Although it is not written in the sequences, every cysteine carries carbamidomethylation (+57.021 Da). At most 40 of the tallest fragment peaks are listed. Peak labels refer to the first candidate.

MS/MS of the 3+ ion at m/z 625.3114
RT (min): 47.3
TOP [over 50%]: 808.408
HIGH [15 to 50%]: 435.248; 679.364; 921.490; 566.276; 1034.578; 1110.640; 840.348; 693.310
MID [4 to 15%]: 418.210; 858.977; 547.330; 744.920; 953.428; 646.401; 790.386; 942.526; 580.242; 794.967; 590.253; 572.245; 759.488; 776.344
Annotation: 566.28 y4, 679.36 y5, 808.41 y6, 921.49 y7, 1034.58 y8, 693.31 b6, 840.35 b7, 953.43 b8, 418.21 y3-NH3, 790.39 y6-H2O, 776.34 b7-CH4SO
Putative peptide: SYEEALM(+15.99)ILELMPYR
Confidence: 90%
Other candidates: none in contention
Modifications: oxidation on M7; Formula: C84H132N18O26S2; Monoisotopic mass: 1872.9002 Da; Explained intensity: 68%; Protein match: Large ribosomal subunit protein uL22c (rpl22, P56795); Taxon: Arabidopsis thaliana; Observed mass: 1872.912 Da; Stretches of unproven order: S1-L6, M12-R15

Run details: The sample material stems from Arabidopsis thaliana. The sample: strain: Col-0; time: 2.5 weeks growth; medium: soil, 16 hour photoperiod. Proteins were proteolysed with trypsin. Instrument used: Q Exactive.